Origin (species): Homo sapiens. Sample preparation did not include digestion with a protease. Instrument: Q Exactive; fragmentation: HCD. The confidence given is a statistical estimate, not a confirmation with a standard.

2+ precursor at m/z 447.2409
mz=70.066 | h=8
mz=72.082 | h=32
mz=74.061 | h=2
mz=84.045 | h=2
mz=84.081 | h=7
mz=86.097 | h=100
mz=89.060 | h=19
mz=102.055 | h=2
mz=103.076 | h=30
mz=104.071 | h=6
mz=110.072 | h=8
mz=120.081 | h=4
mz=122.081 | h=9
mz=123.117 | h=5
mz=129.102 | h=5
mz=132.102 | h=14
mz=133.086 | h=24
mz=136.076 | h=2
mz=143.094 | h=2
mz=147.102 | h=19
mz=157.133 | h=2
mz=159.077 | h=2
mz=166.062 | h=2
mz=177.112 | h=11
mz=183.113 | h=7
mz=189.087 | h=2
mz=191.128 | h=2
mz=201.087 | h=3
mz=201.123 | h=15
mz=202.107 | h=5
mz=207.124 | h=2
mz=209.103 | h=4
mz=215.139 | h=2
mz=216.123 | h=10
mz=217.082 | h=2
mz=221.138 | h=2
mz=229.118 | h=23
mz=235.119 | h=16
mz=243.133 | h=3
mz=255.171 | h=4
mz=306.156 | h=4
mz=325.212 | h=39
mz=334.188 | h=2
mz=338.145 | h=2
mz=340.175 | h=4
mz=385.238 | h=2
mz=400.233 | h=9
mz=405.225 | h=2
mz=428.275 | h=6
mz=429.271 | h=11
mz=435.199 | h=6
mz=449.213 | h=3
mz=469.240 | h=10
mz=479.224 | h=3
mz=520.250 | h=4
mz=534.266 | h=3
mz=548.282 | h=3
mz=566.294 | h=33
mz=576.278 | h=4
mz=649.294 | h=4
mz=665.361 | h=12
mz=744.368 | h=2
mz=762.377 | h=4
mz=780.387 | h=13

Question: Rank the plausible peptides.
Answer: LDVPHAEL, 99%

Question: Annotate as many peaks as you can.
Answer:
86.097 → immonium L/I
566.294 → y(5)
72.082 → immonium V
229.118 → b(2)
235.119 → int. PH
201.123 → a(2)
132.102 → y(1)
780.387 → y(7)
665.361 → y(6)
469.240 → y(4)
70.066 → immonium P
110.072 → immonium H
435.199 → int. PHAE
209.103 → int. HA
762.377 → b(7)
306.156 → int. PHA
243.133 → y(2)-H2O
548.282 → y(5)-H2O
449.213 → int. DVPH
201.087 → int. AE
102.055 → immonium E
405.225 → int. VPHA
334.188 → int. VPH
84.045 → immonium E-H2O
207.124 → int. PH-CO
744.368 → b(7)-H2O
338.145 → int. HAE

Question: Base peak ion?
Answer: m/z 86.097 is immonium L/I: the immonium ion of leucine or isoleucine.

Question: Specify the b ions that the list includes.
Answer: b2 and b7.

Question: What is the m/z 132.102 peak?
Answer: m/z 132.102 = y(1); the last residue (L), charge 1+.

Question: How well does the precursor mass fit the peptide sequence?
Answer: Computed m/z 447.2400, giving +2.0 ppm error.